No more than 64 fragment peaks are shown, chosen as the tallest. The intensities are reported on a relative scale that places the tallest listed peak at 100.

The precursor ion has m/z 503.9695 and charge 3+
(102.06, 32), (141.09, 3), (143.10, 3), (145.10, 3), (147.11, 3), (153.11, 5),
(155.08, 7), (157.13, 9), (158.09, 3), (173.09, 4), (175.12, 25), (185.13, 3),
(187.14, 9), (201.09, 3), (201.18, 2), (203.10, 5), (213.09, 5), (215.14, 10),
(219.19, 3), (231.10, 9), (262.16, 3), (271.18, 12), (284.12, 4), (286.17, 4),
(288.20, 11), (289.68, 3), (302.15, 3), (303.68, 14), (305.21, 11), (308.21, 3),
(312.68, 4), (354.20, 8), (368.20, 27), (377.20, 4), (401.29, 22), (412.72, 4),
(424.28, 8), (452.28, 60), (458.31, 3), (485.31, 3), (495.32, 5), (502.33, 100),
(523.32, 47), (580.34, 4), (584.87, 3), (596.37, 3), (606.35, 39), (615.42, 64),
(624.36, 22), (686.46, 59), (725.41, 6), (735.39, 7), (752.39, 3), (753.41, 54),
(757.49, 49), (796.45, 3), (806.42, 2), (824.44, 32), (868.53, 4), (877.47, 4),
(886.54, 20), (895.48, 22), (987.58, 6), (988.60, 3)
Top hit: [iTRAQ8plex]-FATEAAITILR (confidence 0.99)
Monoisotopic mass: 1508.8869 Da
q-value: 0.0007
Protein's organism: Phaeodactylum tricornutum
Precursor neutral mass: 1508.887 Da
Fragment matches: 102.06: imm E | 155.08: internal AT-H2O | 157.13: internal AI-CO | 158.09: y1-NH3+ | 173.09: internal AT | 175.12: y1+ | 185.13: internal AI | 187.14: internal IT-CO | 201.09: internal EA | 203.10: internal TE-CO | 213.09: internal TE-H2O | 215.14: internal IT | 231.10: internal TE | 271.18: y2-NH3+ | 286.17: internal AIT | 288.20: y2+ | 305.21: cleaved tag | 308.21: y5++ | 401.29: y3+ | 424.28: a1+ | 452.28: b1+ | 485.31: y4-NH3+ | 495.32: a2+ | 502.33: y4+ | 523.32: b2+ | 596.37: a3+ | 606.35: b3-H2O+ | 615.42: y5+ | 624.36: b3+ | 686.46: y6+ | 725.41: a4+ | 735.39: b4-H2O+ | 753.41: b4+ | 757.49: y7+ | 796.45: a5+ | 806.42: b5-H2O+ | 824.44: b5+ | 868.53: y8-H2O+ | 877.47: b6-H2O+ | 886.54: y8+ | 895.48: b6+ | 987.58: y9+

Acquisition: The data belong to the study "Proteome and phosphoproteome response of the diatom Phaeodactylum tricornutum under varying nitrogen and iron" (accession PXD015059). Organism of origin: Phaeodactylum tricornutum. Sample conditions: material: cells. Digestion: trypsin. Recorded on LTQ Orbitrap Velos.